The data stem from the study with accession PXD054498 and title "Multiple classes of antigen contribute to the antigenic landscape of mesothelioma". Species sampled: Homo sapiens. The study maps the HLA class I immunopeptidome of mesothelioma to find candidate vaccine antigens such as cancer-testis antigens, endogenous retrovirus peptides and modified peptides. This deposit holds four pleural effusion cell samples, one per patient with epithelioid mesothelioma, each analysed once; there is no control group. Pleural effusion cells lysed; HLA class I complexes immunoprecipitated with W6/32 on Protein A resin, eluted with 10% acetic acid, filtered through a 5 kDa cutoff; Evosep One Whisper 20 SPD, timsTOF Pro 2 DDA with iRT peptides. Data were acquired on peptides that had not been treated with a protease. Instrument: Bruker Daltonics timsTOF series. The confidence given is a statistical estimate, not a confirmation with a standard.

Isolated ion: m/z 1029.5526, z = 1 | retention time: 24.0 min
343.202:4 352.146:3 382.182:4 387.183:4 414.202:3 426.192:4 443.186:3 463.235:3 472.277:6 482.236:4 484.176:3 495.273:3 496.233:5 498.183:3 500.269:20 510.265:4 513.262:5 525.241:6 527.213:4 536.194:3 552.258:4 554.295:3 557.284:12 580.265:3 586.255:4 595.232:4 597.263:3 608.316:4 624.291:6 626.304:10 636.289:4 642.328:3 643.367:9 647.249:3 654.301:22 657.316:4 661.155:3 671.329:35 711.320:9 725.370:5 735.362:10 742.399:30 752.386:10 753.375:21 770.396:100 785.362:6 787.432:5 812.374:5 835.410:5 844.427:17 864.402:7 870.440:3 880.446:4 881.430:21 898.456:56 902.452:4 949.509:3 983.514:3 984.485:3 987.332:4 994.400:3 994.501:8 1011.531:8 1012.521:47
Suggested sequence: KEEIGNVQL (prob. 99%)
Modifications: none | Formula: C44H76N12O16 | Theoretical neutral mass: 1028.5502 Da | Matched intensity: 65% | Cleavages seen: 6 of 8 | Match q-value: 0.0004 | Protein: Kinectin (KTN1, Q86UP2) | Protein positions: 842-850 | Species: Homo sapiens | Measured neutral mass: 1028.545 Da | Order not fixed by the main ion series: K1-E3
Fragment ions:
- 770.396: b7
- 898.456: b8
- 1012.521: precursor-NH3
- 671.329: b6
- 742.399: a7
- 654.301: b6-NH3
- 753.375: b7-NH3
- 881.430: b8-NH3
- 500.269: b4
- 557.284: b5
- 752.386: b7-H2O
- 643.367: y6
- 1011.531: precursor-H2O
- 472.277: a4
- 513.262: y5-NH3
- 387.183: b3
- 880.446: b8-H2O